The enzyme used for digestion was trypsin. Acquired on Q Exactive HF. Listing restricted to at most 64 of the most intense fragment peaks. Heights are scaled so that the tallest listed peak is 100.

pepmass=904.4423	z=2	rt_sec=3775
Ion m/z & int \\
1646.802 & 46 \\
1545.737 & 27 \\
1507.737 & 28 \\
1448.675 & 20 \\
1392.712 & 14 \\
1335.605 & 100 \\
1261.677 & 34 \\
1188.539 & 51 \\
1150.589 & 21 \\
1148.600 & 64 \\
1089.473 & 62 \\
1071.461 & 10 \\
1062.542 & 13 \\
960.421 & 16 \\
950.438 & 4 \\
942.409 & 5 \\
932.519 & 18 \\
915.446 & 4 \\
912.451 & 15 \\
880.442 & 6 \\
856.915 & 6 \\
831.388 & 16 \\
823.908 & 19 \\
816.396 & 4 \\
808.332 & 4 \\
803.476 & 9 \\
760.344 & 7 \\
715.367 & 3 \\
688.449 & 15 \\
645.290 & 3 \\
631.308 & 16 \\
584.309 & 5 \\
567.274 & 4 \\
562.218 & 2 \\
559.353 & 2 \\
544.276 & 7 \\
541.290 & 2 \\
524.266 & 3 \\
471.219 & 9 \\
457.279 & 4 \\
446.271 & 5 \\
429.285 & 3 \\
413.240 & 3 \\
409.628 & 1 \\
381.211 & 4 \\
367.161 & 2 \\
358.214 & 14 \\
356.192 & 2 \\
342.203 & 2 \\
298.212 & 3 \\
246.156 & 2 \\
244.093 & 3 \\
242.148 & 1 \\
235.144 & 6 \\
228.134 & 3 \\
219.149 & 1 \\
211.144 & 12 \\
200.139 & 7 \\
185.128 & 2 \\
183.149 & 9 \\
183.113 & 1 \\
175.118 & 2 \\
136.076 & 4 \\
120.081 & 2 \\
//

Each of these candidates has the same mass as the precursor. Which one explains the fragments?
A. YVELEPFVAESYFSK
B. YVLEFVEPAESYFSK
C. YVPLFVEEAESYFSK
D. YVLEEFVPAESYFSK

The peptide is YVPLFVEEAESYFSK (C). Matched fragment ions of the b and y series: 6 for A, 7 for B, 11 for C and 7 for D.

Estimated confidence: 99%
Explained peaks: 120.081 imm F | 136.076 imm Y | 183.149 internal-PL-CO | 211.144 internal-PL | 235.144 a2 | 358.214 internal-PLF | 381.211 y3 | 457.279 internal-VPLF | 544.276 y4 | 631.308 y5 | 715.367 internal-PLFVEE | 760.344 y6 | 831.388 y7 | 942.409 y8-H2O | 960.421 y8 | 1071.461 y9-H2O | 1089.473 y9 | 1188.539 y10 | 1335.605 y11 | 1448.675 y12 | 1545.737 y13